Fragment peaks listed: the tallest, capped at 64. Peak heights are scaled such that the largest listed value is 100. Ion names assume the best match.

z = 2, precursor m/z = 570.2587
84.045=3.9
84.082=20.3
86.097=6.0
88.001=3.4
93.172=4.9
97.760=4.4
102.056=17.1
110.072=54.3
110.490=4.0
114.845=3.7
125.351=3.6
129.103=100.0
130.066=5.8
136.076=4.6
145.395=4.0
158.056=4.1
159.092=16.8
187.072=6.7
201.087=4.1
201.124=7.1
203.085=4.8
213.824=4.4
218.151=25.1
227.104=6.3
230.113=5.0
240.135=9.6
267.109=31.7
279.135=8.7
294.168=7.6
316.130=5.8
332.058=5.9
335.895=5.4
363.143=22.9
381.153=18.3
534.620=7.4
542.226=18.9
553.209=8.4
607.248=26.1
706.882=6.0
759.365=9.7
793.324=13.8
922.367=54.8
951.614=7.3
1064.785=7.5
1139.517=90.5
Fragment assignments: 218.151 y2 +KA, 759.365 y6, 267.109 b2 +HE, 381.153 b3 +N, 607.248 b5 +PE, 793.324 b6 +W, 922.367 b7 +E, 201.124 y2-NH3, 363.143 b3-H2O, 1139.517 p, 227.104 internal PE, 316.130 internal EW, 542.226 internal PEWE, 84.045 immonium E-H2O, 84.082 immonium K-NH3, 102.056 immonium E, 110.072 immonium H, 159.092 immonium W
Matches: {"HENPEWEKA": "confident, 99%"}
Formula: C50H70N14O17
Calculated monoisotopic mass: 1138.5043 Da
Mass error: -1.3 ppm
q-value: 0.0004
From protein: Leukocyte receptor cluster member 8 (LENG8, Q96PV6)
Residues: 34-42
Taxon: Homo sapiens
Neutral mass: 1138.503 Da

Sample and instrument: Species of origin: Homo sapiens. Enzyme field: none; sample not digested. Instrument | Q Exactive HF.